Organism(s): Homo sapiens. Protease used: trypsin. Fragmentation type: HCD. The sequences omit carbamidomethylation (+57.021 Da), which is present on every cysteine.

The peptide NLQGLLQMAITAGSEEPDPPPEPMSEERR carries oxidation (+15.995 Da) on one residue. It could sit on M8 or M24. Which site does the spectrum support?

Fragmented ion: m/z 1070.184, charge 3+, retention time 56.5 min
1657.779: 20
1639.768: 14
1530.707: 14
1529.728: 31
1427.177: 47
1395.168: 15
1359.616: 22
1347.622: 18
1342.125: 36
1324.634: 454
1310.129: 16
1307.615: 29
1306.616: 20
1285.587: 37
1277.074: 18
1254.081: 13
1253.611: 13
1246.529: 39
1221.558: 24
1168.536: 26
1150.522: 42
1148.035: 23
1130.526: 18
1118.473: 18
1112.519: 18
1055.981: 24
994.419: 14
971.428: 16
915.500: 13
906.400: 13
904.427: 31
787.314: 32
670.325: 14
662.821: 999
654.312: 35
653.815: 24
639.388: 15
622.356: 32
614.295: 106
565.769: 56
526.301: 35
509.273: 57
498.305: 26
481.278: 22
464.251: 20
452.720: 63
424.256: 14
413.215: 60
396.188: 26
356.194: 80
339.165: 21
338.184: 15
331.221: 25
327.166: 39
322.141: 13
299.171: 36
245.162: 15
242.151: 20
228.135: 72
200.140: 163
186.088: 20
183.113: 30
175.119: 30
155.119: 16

The modification is located at M8, i.e. NLQGLLQM[Oxidation]AITAGSEEPDPPPEPMSEERR. ion(s): y10²⁺ at 614.295, y11²⁺ at 662.821 and y11 at 1324.634 | fits: M8 | does not fit: M24.

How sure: 0.99
Explained peaks:
175.119 → y1
331.221 → y2
904.427 → y7
452.720 → y7²⁺
1130.526 → y9
565.769 → y9²⁺
614.295 → y10²⁺
1324.634 → y11
662.821 → y11²⁺
1055.981 → y19²⁺
1112.519 → y20²⁺
1148.035 → y21²⁺
1221.558 → y22²⁺
1285.587 → y23²⁺
1342.125 → y24²⁺
1427.177 → y26²⁺
228.135 → b2
356.194 → b3
413.215 → b4
526.301 → b5
639.388 → b6
1306.616 → y11-H2O
1307.615 → y11-NH3
653.815 → y11-H2O²⁺
654.312 → y11-NH3²⁺
1277.074 → y23-NH3²⁺
1310.129 → y24-CH4SO²⁺
338.184 → b3-H2O
339.165 → b3-NH3
396.188 → b4-NH3
509.273 → b5-NH3
622.356 → b6-NH3
200.140 → a2
498.305 → a5
186.088 → int(QG)
242.151 → int(LQ)
299.171 → int(LQG)